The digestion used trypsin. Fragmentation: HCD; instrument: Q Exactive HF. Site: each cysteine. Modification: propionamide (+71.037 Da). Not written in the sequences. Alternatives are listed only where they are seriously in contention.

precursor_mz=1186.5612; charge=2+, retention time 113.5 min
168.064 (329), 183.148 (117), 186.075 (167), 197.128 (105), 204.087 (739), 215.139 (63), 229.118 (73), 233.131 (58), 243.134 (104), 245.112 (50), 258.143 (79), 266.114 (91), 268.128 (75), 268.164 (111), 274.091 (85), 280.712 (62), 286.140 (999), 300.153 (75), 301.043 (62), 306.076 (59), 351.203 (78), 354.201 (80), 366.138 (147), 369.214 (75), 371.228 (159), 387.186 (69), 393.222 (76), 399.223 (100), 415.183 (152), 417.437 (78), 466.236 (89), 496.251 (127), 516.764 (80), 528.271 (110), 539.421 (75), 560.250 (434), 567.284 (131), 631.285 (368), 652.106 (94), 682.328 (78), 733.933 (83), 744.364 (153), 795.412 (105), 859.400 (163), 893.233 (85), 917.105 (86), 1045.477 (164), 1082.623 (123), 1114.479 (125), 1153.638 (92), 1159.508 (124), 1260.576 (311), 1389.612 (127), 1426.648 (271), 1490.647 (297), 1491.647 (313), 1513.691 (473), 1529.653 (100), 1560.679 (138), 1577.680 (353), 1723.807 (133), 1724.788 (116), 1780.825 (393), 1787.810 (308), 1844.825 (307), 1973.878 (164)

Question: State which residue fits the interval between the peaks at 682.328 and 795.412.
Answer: A residue mass of 113.084, that of leucine or isoleucine (L/I), matches the observed gap of 113.084.

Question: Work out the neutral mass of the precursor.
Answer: 2371.108 Da. Working: subtract the proton mass 1.00728 from the m/z, then multiply by 2.

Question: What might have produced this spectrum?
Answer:
* GVEIEGPLSTETNWDIAHM(ox)ISG (prob. 98%)

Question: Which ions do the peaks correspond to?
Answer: 215.139: int EI-CO | 229.118: int VE | 243.134: int EI | 258.143: a3 | 268.128: b3-H2O | 268.164: int GPL | 286.140: b3 | 300.153: int IEG | 371.228: a4 | 399.223: b4 | 496.251: y5-CH4SO | 528.271: b5 | 560.250: y5 | 567.284: b6-H2O | 631.285: y6 | 682.328: b7 | 744.364: y7 | 795.412: b8 | 859.400: y8 | 1045.477: y9 | 1159.508: y10 | 1260.576: y11 | 1389.612: y12 | 1426.648: y13-CH4SO | 1490.647: y13 | 1491.647: y13 iso1 | 1513.691: b14 | 1560.679: y14-NH3 | 1577.680: y14 | 1723.807: b16-H2O | 1724.788: b16-NH3 | 1787.810: y16 | 1844.825: y17 | 1973.878: y18

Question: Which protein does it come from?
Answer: Proteasome subunit beta type-4 (PSMB4, P28070), residues 241 to 262.

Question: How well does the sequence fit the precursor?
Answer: Referenced to the computed m/z of 1186.5574, the error is +3.2 ppm.

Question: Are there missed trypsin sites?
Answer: No missed sites.

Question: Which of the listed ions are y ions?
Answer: y5, y6, y7, y8, y9, y10, y11, y12, y13, y14, y16, y17 and y18.